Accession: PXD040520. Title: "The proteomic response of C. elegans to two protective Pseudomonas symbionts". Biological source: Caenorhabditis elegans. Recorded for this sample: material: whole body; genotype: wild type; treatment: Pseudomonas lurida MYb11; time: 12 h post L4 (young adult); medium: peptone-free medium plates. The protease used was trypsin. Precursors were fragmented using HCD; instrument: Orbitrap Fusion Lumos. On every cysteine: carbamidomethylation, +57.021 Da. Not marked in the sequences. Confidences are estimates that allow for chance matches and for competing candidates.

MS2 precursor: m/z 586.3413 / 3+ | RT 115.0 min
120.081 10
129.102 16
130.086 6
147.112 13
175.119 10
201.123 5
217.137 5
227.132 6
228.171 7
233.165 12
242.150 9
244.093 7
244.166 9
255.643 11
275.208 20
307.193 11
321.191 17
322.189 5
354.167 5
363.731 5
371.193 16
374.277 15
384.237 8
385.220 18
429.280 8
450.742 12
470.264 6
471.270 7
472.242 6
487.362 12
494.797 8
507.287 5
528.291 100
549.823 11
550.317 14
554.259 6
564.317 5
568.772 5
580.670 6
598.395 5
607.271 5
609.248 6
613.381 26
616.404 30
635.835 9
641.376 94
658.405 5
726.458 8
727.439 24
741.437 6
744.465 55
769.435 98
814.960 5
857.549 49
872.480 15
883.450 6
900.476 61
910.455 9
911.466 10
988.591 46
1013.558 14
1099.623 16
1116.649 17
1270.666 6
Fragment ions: 147.112 y1, 275.208 y2, 374.277 y3, 487.362 y4, 616.404 y5, 744.465 y6, 857.549 y7, 429.280 y7++, 988.591 y8, 494.797 y8++, 1116.649 y9, 384.237 b3, 471.270 b4, 528.291 b5, 641.376 b6, 321.191 b6++, 769.435 b7, 385.220 b7++, 900.476 b8, 450.742 b8++, 1013.558 b9, 507.287 b9++, 1270.666 b11, 635.835 b11++, 129.102 y1-H2O, 130.086 y1-NH3, 598.395 y5-H2O, 726.458 y6-H2O, 727.439 y6-NH3, 363.731 y6-H2O++, 1099.623 y9-NH3, 549.823 y9-H2O++, 550.317 y9-NH3++, 120.081 b2-NH3++, 227.132 b4-H2O++, 255.643 b5-H2O++, 883.450 b8-NH3, 613.381 a6, 741.437 a7, 872.480 a8, 580.670 parent-NH3+++, 228.171 internal VK, 242.150 internal IQ, 371.193 internal LQE, 470.264 internal QEIV
What it could be:
  RVQSGIQMLQEIVKK, probability 99%
Molecular formula: C76H137N23O22S; Calculated monoisotopic mass: 1756.0029 Da; Precursor mass error: -0.5 ppm; Backbone bonds with an ion: 12 of 14; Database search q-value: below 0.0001; Neutral mass: 1756.002 Da; Residues the ladder does not order: R1-Q3